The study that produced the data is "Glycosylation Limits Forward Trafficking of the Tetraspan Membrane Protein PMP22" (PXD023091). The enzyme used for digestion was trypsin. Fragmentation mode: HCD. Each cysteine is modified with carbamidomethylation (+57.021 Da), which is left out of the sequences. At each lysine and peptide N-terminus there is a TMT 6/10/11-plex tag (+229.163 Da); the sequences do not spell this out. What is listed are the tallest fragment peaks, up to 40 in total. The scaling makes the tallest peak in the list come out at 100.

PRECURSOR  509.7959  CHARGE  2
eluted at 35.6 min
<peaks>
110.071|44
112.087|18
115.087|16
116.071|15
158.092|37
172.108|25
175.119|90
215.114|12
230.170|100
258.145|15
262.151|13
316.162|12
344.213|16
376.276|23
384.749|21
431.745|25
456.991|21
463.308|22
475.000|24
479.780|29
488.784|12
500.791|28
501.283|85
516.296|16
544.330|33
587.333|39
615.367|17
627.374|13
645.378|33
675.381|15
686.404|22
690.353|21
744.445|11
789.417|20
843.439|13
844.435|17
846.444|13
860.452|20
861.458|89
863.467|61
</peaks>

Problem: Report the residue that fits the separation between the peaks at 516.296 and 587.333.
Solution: The gap is 71.037, which matches alanine (A), residue mass 71.037.

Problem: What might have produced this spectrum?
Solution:
* NATAVTGR (confident, 99%)

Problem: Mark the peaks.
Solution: 112.087: immonium R-NH3, 158.092: y1-NH3, 175.119: y1, 215.114: y2-NH3, 230.170: intact tag, 258.145: int(VTG), 316.162: y3-NH3, 344.213: b1, 500.791: p-H2O^2, 501.283: p-NH3^2, 516.296: b3, 587.333: b4, 675.381: y7, 686.404: b5

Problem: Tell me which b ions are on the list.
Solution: b1, b3, b4 and b5.

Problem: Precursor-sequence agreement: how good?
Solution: theoretical_mz=509.7958; error=+0.2 ppm.

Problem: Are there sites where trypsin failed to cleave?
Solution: Zero.